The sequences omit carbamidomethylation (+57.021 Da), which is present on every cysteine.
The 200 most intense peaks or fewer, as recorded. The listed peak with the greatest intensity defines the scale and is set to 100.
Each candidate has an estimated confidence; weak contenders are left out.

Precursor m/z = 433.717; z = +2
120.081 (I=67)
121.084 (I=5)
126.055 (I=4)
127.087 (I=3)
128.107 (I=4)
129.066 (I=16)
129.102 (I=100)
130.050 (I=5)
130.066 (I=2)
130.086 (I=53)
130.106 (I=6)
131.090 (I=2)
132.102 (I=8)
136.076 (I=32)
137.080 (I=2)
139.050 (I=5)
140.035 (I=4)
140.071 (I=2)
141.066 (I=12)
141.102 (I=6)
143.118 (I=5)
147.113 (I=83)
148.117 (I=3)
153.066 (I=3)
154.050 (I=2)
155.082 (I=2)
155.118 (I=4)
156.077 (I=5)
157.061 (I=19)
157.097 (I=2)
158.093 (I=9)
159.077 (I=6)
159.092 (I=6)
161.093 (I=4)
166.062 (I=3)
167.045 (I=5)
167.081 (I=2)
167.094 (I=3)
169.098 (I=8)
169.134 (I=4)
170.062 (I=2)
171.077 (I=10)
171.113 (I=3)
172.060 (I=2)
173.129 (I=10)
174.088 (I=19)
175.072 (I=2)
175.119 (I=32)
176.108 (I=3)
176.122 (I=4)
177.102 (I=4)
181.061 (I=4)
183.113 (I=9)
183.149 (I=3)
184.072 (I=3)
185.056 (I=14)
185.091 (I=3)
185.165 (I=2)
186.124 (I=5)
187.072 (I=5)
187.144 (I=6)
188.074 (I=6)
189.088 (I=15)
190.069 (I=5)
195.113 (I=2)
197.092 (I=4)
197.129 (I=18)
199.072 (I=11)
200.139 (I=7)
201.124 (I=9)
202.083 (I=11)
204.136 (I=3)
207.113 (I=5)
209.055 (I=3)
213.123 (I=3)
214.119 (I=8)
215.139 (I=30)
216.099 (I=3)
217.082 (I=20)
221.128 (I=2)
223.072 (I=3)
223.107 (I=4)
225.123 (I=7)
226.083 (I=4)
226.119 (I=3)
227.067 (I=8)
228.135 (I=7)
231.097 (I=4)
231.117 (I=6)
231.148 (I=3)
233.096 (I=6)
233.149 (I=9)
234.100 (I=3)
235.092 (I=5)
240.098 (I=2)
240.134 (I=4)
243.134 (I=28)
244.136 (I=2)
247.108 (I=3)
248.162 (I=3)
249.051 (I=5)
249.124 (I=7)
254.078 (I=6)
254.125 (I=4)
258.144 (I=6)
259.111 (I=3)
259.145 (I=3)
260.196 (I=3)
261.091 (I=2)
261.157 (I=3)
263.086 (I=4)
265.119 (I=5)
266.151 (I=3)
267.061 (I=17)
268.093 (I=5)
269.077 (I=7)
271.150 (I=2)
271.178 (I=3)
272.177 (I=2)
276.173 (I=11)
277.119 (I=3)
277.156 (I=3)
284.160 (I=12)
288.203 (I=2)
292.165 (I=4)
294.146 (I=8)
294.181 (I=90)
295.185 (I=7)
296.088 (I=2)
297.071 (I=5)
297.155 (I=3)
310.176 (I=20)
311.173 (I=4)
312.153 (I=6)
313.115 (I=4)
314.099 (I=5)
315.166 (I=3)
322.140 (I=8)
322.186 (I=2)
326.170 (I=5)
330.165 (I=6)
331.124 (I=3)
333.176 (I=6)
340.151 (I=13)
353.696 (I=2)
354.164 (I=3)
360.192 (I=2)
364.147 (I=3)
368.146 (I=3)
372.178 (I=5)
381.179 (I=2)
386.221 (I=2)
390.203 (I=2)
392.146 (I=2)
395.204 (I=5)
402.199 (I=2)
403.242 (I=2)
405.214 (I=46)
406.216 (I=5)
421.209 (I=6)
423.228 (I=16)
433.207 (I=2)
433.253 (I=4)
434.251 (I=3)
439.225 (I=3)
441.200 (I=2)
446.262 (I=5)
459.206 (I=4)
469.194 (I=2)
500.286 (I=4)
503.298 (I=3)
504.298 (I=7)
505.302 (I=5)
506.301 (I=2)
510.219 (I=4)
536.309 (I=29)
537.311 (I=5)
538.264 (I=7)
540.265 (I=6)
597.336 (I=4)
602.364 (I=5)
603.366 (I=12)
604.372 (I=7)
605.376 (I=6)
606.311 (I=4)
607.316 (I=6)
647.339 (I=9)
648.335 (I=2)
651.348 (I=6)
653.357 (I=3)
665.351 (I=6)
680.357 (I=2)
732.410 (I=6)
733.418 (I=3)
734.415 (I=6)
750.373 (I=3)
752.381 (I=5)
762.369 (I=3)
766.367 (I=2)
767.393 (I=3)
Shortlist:
1. NSELEFK (firm, 99%)
Mods: none; Monoisotopic mass: 865.4181 Da; Share of listed intensity explained: 40%; Backbone bonds with an ion: 6 of 6; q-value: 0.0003; Protein: Isoleucine--tRNA ligase (ileS, Q73JB2); Residues: 839-845; Precursor neutral mass: 865.419 Da; Stretches of unproven order: none
Matched peaks: 120.081 is F immonium; 121.084 is F immonium iso1; 129.102 is y1-H2O+; 130.086 is y1-NH3+; 131.090 is y1-NH3+ iso1; 147.113 is y1+; 148.117 is y1+ iso1; 174.088 is a2+; 184.072 is b2-H2O+; 185.056 is b2-NH3+; 202.083 is b2+; 276.173 is y2-H2O+; 277.156 is y2-NH3+; 294.181 is y2+; 295.185 is y2+ iso1; 313.115 is b3-H2O+; 314.099 is b3-NH3+; 330.165 is int SEL; 331.124 is b3+; 333.176 is y5++; 354.164 is int ELE-H2O; 372.178 is int ELE; 390.203 is int LEF; 405.214 is y3-H2O+; 406.216 is y3-H2O+ iso1; 423.228 is y3+; 459.206 is int SELE; 536.309 is y4+; 537.311 is y4+ iso1; 647.339 is y5-H2O+; 665.351 is y5+; 752.381 is y6+

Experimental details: The analysed material came from Treponema denticola ATCC 35405. Experimental condition: strain: ATCC 35405. Proteins were proteolysed with trypsin. Fragmentation was carried out by HCD, with Q Exactive as the instrument.